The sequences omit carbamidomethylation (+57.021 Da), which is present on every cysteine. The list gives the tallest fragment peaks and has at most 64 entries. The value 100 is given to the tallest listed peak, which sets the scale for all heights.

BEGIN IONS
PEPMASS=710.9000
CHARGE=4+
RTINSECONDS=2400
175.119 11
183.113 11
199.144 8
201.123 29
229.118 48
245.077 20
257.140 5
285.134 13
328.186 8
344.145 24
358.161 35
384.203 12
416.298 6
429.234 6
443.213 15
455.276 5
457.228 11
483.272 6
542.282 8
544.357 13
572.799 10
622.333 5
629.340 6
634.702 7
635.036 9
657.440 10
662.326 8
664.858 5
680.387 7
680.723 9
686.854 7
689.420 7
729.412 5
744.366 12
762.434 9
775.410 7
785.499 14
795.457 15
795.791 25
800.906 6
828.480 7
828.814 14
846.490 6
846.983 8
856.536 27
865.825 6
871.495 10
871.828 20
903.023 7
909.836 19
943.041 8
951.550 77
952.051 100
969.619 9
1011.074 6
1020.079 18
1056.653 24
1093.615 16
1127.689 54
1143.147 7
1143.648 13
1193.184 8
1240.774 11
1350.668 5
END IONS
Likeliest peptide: IDEVVVFHPLGEQHIASIAQIQLKR
Confidence in the match: 99%
Mass error: +0.0 ppm
Matched intensity: 89%
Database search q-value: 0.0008
Protein: Chaperone protein ClpB (clpB, P63285)
Assignments: y_1 175.119; y_3 416.298; y_4 544.357; y_5 657.440; y_6 785.499; y_7 856.536; y_8 969.619; y_9 1056.653; y_10 1127.689; y_11 1240.774; y_12++ 689.420; y_16++ 903.023; y_17++ 951.550; y_17+++ 634.702; y_18++ 1020.079; y_18+++ 680.387; y_19++ 1093.615; y_19+++ 729.412; y_20++ 1143.147; y_20+++ 762.434; y_21+++ 795.457; y_22+++ 828.480; y_23+++ 871.495; y_24+++ 909.836; b_2 229.118; b_3 358.161; b_4 457.228; b_14++ 800.906; y_17-NH3++ 943.041; y_18-H2O++ 1011.074; a_2 201.123; a_4 429.234; internal VV 199.144; internal DE 245.077; internal FH-CO 257.140; internal FH 285.134; internal EVV 328.186; internal DEV 344.145; internal VFH 384.203; internal DEVV 443.213; internal VVFH 483.272; internal PLGEQH 662.326; y_17+++ isotope 635.036; y_18+++ isotope 680.723; y_21+++ isotope 795.791; y_22+++ isotope 828.814; y_23+++ isotope 871.828; y_17++ isotope 952.051; y_20++ isotope 1143.648

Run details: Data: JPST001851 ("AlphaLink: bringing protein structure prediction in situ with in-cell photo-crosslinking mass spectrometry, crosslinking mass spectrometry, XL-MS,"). Sampled organism(s): Escherichia coli. Sample details: run type: fraction series; strain: K12; material: cells; treatment: photo-leucine labelling and in-cell UV crosslinking; dose: 0.75 mM photo-leucine; time: 22 h growth; medium: M9 minimal medium with 0.2% glucose; extract: membrane fraction, crosslinked peptides enriched by SCX and SEC; fraction: SCX20_SEC6. Peptides were generated by digestion with trypsin. Instrument = Orbitrap Fusion Lumos.